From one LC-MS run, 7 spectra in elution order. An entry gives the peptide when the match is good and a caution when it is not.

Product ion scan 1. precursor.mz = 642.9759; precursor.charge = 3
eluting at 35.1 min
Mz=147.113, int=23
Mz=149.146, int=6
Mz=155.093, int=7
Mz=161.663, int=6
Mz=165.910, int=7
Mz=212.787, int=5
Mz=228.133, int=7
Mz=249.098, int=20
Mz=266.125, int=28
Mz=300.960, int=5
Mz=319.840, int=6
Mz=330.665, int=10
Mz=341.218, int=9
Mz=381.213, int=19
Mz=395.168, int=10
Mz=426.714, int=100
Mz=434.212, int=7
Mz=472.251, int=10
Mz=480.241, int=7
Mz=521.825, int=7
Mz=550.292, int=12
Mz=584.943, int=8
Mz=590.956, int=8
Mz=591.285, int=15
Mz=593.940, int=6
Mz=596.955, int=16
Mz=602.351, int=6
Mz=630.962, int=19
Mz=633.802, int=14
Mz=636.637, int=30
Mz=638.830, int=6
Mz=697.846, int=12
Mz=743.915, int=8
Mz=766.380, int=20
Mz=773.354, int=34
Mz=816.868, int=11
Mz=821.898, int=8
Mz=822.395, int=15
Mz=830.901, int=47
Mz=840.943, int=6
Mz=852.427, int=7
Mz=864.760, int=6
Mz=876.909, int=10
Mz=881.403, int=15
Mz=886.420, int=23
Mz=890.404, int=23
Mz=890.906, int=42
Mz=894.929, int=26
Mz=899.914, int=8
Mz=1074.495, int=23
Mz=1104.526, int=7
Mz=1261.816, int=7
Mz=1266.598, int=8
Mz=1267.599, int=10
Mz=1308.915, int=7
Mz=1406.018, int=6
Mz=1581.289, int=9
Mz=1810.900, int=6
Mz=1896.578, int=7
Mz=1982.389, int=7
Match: HQEHKGEIDAREDSFK as its M+1 isotope
ID confidence: 99%
Modifications: none; Order taken from the database: G6-I8, A10-D13
Labelled peaks:
147.113 → y1
249.098 → b2-17
266.125 → b2
330.665 → b5^2
381.213 → y3
395.168 → b3
426.714 → y7^2
480.241 → b8^2
596.955 → y15^3
633.802 → y11^2
636.637 → parent-18^3
697.846 → y12^2
766.380 → y13^2
773.354 → b13^2
816.868 → b14^2
821.898 → y14-18^2
822.395 → y14-18^2 M+1
830.901 → y14^2
852.427 → y7
881.403 → b15-18^2
886.420 → y15-17^2
890.404 → b15^2
890.906 → b15^2 M+1
894.929 → y15^2
1074.495 → b9
1266.598 → y11
1267.599 → y11 M+1

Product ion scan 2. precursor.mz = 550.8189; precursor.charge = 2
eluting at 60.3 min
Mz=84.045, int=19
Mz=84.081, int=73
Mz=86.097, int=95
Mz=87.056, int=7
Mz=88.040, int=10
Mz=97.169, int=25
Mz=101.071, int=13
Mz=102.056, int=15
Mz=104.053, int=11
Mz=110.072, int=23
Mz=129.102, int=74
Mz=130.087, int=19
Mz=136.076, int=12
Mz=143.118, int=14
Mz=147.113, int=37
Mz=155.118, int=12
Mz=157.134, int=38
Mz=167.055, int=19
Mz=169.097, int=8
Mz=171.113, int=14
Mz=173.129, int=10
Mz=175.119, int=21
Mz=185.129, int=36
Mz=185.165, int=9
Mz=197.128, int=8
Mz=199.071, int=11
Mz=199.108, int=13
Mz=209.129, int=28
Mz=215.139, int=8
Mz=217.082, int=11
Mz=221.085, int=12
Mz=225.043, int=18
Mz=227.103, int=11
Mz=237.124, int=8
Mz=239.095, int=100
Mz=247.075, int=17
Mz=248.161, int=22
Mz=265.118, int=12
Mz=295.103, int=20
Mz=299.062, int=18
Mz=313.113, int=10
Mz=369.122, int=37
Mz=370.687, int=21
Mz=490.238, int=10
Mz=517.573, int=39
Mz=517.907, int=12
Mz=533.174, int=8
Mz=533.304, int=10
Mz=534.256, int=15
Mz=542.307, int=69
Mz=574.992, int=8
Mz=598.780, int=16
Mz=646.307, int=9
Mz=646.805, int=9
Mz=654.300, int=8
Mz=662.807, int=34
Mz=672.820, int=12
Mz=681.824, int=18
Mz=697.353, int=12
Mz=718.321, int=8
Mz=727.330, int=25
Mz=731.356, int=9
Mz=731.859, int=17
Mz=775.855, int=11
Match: none found

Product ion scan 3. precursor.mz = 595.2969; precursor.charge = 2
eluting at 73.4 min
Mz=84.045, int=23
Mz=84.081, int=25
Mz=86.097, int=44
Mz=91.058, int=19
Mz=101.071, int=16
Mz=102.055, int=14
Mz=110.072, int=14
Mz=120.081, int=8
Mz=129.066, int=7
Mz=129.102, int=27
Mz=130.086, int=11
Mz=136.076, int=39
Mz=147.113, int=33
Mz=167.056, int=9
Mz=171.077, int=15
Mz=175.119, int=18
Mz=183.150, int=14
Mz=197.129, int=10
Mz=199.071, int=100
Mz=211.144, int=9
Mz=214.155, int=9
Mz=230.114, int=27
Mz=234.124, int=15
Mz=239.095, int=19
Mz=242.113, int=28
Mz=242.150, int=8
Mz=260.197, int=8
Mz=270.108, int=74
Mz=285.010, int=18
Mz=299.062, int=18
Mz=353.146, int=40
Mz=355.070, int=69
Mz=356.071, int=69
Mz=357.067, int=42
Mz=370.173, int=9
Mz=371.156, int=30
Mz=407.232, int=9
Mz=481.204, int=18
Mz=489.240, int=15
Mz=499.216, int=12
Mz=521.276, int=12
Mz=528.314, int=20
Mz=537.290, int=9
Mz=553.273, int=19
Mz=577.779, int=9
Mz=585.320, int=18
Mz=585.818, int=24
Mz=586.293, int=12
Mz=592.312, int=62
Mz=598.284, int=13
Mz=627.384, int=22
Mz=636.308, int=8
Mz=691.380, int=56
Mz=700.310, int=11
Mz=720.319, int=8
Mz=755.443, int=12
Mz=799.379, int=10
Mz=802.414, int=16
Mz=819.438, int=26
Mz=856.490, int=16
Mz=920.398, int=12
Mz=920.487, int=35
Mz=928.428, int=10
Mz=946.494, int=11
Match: [+26.0157]-DGATQVANM[+15.9949]IK
ID confidence: 90%
Modifications: an acetaldehyde adduct on the N-terminus and oxidation on M9; Error: -1.4 ppm; Order taken from the database: D1-G2
Labelled peaks:
84.045 → immonium Q-17
84.081 → immonium K-17
86.097 → immonium L/I
101.071 → immonium Q
129.066 → int. GA
129.102 → y1-18
130.086 → y1-17
147.113 → y1
171.077 → a2
199.071 → b2
230.114 → int. TQ
242.113 → a3
260.197 → y2
270.108 → b3
353.146 → b4-18
371.156 → b4
407.232 → y3
481.204 → b5-18
499.216 → b5
521.276 → y4
528.314 → y5-64
586.293 → parent-18^2
592.312 → y5
598.284 → b6
627.384 → y6-64
691.380 → y6
755.443 → y7-64
802.414 → y7-17
819.438 → y7
856.490 → y8-64
920.487 → y8

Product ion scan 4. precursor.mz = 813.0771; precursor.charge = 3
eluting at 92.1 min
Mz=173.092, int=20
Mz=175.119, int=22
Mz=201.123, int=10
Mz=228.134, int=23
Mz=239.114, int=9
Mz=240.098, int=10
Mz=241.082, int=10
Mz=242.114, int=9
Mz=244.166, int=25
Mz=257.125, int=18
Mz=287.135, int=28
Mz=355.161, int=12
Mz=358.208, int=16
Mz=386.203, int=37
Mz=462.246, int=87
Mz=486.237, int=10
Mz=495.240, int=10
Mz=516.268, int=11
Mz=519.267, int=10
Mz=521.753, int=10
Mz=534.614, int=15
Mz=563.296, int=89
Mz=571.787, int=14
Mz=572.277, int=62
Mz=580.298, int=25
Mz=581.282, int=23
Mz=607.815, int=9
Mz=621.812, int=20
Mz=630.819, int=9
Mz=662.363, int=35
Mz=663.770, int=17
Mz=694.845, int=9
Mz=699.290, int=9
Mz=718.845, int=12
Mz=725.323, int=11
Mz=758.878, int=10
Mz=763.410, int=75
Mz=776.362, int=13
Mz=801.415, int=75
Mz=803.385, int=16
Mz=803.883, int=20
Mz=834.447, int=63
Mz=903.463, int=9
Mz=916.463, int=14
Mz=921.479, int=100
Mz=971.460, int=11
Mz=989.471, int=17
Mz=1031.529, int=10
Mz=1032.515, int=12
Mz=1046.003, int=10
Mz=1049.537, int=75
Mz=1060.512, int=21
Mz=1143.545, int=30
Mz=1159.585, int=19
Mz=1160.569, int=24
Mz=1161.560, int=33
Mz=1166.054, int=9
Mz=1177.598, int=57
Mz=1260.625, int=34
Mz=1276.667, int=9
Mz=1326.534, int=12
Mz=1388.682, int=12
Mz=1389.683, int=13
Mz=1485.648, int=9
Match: TANVKPM[+15.9949]SGSATVQQSATVTPW[+3.9949]R
ID confidence: 85%
Modifications: oxidation on M7 and oxidation to kynurenine on W22; Error: +1.1 ppm; Order taken from the database: T1-A2, K5-S10, P21-W22
Labelled peaks:
173.092 → b2
175.119 → y1
201.123 → int. TV
228.134 → int. VQ
257.125 → int. QQ
287.135 → b3
358.208 → a4
386.203 → b4
462.246 → y3
486.237 → b10-18^2
495.240 → b10^2
516.268 → y9-18^2
521.753 → b11-18^2
563.296 → y4
572.277 → b12-18^2
580.298 → y10-18^2
581.282 → b12^2
621.812 → b13-18^2
630.819 → b13^2
662.363 → y5
694.845 → b14^2
758.878 → b15^2
763.410 → y6
834.447 → y7
903.463 → y8-18
921.479 → y8
971.460 → b10-18
989.471 → b10
1031.529 → y9-18
1032.515 → y9-17
1049.537 → y9
1060.512 → b11
1143.545 → b12-18
1159.585 → y10-18
1160.569 → y10-17
1161.560 → b12
1177.598 → y10
1260.625 → b13
1276.667 → y11
1388.682 → b14
1389.683 → b14 M+1

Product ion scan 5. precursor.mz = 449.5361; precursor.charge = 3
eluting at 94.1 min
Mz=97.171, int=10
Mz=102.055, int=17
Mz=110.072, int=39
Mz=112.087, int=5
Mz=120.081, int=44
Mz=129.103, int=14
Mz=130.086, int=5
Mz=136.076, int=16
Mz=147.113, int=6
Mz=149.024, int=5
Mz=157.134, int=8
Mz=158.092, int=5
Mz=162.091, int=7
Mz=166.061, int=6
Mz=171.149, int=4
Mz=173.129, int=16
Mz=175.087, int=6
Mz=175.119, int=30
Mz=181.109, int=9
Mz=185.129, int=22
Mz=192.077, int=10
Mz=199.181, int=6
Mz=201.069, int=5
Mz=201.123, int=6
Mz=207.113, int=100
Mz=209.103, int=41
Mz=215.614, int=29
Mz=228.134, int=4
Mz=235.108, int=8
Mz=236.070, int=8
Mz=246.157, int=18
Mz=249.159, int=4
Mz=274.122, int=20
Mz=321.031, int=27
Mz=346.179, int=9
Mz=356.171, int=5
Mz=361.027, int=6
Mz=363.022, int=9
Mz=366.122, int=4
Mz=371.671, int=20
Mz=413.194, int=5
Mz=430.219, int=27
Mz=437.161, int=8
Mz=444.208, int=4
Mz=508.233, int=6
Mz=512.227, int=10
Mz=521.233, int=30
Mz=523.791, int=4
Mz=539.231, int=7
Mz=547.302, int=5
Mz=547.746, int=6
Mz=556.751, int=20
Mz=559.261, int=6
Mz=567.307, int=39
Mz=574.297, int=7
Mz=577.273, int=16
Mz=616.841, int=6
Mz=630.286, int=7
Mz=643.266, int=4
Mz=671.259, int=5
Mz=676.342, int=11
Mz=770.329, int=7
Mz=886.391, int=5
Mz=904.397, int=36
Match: SFAHC[+125.0477]VEW[+15.9949]AR
ID confidence: 75%
Labelled peaks:
102.055 → immonium E
110.072 → immonium H
112.087 → immonium R-17
120.081 → immonium F
158.092 → y1-17
175.119 → y1
181.109 → int. AH-28
207.113 → a2
209.103 → int. AH
235.108 → b2
246.157 → y2
356.171 → int. FAH
366.122 → int. HC[+125.0477]
430.219 → y3-18
437.161 → int. AHC[+125.0477]
512.227 → y7-18^2
521.233 → y7^2
547.746 → y8-18^2
556.751 → y8^2
559.261 → y4-18
577.273 → y4
630.286 → y9^2
643.266 → a5
671.259 → b5
676.342 → y5
770.329 → b6
886.391 → y6-18
904.397 → y6

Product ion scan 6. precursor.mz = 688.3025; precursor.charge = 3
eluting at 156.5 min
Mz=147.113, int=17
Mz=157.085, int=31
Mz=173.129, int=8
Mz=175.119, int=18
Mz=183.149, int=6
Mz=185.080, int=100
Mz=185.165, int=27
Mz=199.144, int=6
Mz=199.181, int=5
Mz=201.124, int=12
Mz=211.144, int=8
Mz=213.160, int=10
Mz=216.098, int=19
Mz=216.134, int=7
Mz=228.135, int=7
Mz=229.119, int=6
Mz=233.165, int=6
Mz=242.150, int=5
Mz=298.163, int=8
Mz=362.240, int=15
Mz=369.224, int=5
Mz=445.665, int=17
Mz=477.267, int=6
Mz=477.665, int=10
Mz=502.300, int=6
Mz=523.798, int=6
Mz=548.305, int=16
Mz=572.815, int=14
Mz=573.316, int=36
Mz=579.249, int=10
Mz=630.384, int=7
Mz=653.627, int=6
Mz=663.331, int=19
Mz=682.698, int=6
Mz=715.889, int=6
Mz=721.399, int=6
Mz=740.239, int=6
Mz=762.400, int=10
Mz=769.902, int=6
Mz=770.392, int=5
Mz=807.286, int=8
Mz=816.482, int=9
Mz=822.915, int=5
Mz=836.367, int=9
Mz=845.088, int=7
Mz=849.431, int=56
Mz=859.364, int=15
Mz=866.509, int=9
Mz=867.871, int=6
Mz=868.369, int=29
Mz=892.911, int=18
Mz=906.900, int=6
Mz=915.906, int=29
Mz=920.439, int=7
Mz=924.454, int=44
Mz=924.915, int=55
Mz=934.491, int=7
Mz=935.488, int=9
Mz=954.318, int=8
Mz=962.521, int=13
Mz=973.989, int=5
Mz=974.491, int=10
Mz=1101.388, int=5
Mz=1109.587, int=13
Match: SQLPDAAAM[+15.9949]FLSVDADSKK + an iron(III) ion in place of three protons (+52.911 Da) (site open)
ID confidence: 90%
Labelled peaks:
147.113 → y1
216.098 → b2
362.240 → y3
477.267 → y4
548.305 → y5
663.331 → y6
762.400 → y7
807.286 → b8
849.431 → y8
867.871 → y16^2
954.318 → b9
962.521 → y9
1101.388 → b10
1109.587 → y10

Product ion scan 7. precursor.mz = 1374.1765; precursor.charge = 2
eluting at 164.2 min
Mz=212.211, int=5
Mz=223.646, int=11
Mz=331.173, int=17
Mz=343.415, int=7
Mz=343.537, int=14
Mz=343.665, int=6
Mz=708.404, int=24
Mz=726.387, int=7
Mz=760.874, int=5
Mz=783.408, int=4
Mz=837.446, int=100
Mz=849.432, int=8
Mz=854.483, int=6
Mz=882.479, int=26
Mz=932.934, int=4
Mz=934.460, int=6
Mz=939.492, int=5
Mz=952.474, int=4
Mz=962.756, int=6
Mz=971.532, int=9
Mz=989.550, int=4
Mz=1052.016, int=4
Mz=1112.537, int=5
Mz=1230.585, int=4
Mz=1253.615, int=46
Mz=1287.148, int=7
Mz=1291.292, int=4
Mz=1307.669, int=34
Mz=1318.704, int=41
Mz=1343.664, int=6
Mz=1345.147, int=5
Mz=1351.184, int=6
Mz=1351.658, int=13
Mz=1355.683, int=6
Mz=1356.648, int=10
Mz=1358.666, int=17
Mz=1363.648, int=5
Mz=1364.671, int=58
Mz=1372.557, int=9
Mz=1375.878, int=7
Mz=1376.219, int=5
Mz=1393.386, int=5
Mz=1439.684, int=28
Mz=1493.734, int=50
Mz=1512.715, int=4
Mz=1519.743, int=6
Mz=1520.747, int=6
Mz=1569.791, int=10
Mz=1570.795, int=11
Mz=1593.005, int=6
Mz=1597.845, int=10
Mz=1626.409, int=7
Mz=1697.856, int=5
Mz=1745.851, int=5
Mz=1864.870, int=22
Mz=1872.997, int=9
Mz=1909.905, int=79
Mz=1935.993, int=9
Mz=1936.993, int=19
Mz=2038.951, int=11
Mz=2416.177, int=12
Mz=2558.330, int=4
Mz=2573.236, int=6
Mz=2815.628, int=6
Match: SSRPALNGVPAQEGEPFGDEALTFTR as its M+1 isotope
ID confidence: 90%
Modifications: none; Order taken from the database: S1-R3, P4-N7, P10-E13, G14-E15, P16-G18, A21-R26
Labelled peaks:
331.173 → b3
708.404 → y6
726.387 → b7
783.408 → b8
837.446 → y7
854.483 → a9
882.479 → b9
932.934 → y17^2
934.460 → y8-18
952.474 → y8
1253.615 → y11
1307.669 → b13
1439.684 → y13
1493.734 → b15
1864.870 → y17
1909.905 → b19
2038.951 → b20
2416.177 → y23

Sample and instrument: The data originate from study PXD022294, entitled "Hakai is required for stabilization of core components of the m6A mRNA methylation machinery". Sampled organism(s): Drosophila melanogaster. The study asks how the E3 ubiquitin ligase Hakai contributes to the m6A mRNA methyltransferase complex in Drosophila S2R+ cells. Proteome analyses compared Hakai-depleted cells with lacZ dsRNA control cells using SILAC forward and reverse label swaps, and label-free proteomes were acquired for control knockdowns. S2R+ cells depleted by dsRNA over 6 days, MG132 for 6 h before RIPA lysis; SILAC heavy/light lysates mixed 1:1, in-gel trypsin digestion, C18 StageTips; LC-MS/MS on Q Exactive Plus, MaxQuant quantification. Experimental condition: strain: S2R+; material: cells; genotype: control knockdown (lacZ dsRNA). The proteins were cleaved with trypsin. The instrument in this experiment was Q Exactive Plus; ions were fragmented by HCD.